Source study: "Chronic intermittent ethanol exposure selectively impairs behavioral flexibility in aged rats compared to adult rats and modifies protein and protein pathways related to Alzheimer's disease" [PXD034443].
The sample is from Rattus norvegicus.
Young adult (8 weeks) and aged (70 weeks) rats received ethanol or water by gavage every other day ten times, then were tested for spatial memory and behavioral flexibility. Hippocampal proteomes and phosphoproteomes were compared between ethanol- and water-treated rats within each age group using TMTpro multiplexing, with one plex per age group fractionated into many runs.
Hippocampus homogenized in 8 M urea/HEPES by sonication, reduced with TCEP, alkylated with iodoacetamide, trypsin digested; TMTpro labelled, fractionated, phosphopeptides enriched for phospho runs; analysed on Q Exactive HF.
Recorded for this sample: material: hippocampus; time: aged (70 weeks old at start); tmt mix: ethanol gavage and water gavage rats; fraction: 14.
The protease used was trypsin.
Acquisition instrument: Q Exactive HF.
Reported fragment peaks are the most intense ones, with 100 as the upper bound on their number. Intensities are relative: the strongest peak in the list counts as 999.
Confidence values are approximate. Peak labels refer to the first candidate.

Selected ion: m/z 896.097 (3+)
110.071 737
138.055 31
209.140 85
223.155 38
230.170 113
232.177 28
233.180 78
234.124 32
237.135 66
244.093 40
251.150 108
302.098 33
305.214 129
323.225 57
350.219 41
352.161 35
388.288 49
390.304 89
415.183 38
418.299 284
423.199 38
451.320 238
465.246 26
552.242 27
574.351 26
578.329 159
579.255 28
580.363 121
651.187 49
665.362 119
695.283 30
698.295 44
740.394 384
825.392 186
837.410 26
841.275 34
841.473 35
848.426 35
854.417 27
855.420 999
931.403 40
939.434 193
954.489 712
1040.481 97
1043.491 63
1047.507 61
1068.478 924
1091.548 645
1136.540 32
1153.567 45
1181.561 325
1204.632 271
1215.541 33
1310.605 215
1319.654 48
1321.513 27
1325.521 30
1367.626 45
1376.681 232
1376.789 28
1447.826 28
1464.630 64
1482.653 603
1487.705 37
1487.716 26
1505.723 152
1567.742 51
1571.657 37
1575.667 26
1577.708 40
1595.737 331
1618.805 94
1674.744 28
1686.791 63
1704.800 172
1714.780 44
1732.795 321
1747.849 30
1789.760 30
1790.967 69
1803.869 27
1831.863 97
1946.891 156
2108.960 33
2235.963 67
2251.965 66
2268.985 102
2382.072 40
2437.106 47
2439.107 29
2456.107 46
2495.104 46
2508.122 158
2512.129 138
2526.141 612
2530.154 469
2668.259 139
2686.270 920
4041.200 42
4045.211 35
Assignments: 451.320: y1; 580.363: y2; 740.394: y3; 855.420: y4; 954.489: y5; 1091.548: y6; 1204.632: y7; 1319.654: y8; 1376.681: y9; 1505.723: y10; 1618.805: y11; 1747.849: y12; 2108.960: y15; 2268.985: y16; 418.299: b1; 578.329: b2; 665.362: b3; 825.392: b4; 939.434: b5; 1068.478: b6; 1181.561: b7; 1310.605: b8; 1367.626: b9; 1482.653: b10; 1595.737: b11; 1732.795: b12; 1831.863: b13; 1946.891: b14; 2235.963: b16; 837.410: y4-H2O; 1487.716: y10-H2O; 2251.965: y16-NH3; 1464.630: b10-H2O; 1714.780: b12-H2O; 390.304: a1; 1040.481: a6; 1153.567: a7; 1567.742: a11; 1704.800: a12; 1803.869: a13; 2686.270: precursor; 209.140: internal HV-CO; 223.155: internal LH-CO; 237.135: internal HV; 244.093: internal NE; 251.150: internal LH; 302.098: internal EGD; 350.219: internal LHV; 352.161: internal HVD; 415.183: internal IEGD; 423.199: internal GDLH; 465.246: internal DLHV; 110.071: H immonium; 305.214: tag ion
Suggested sequence: [+304.2071]-IC[+57.0215]SC[+57.0215]NEIEGDLHVDC[+57.0215]EK[+304.2071]
Confidence: almost certain
PTMs: a TMTpro tag on the N-terminus, carbamidomethylation on C2, carbamidomethylation on C4, carbamidomethylation on C15 and a TMTpro tag on K17
Monoisotopic mass: 2685.2694 Da
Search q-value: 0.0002
Measured neutral mass: 2685.269 Da